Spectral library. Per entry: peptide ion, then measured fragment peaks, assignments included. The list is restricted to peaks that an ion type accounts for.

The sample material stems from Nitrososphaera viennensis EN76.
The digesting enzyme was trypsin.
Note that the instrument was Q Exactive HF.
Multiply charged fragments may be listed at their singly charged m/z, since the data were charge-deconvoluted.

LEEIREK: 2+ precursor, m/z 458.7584
84.0813 / 15 (imm(K-NH3))
86.0969 / 100 (imm(L/I))
102.0552 / 4 (imm(E))
129.1022 / 13 (y1-H2O)
130.0862 / 3 (y1-NH3)
147.1127 / 9 (y1)
215.1391 / 41 (a2)
243.1336 / 19 (b2)
328.6899 / 4 (y5-H2O 2+)
432.2566 / 4 (y3)
545.3394 / 17 (y4)
674.3821 / 64 (y5)
785.4131 / 25 (y6-H2O)
803.4238 / 37 (y6)
Assignment confidence: probable, 95%

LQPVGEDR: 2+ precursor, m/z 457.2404
70.0656 / 11 (imm(P))
72.0813 / 12 (imm(V))
86.0968 / 50 (imm(L/I))
169.1335 / 8 (int. PV-CO)
175.1189 / 9 (y1)
197.1284 / 4 (int. PV)
214.1548 / 2 (a2)
225.1232 / 9 (b2-NH3)
242.1497 / 17 (b2)
290.1459 / 5 (y2)
383.1949 / 1 (int. PVGE)
476.2091 / 14 (y4)
575.2778 / 7 (y5)
654.3193 / 3 (y6-H2O)
655.3012 / 3 (y6-NH3)
672.3300 / 100 (y6)
782.3781 / 3 (y7-H2O)
783.3616 / 1 (y7-NH3)
Assignment confidence: secure, 99%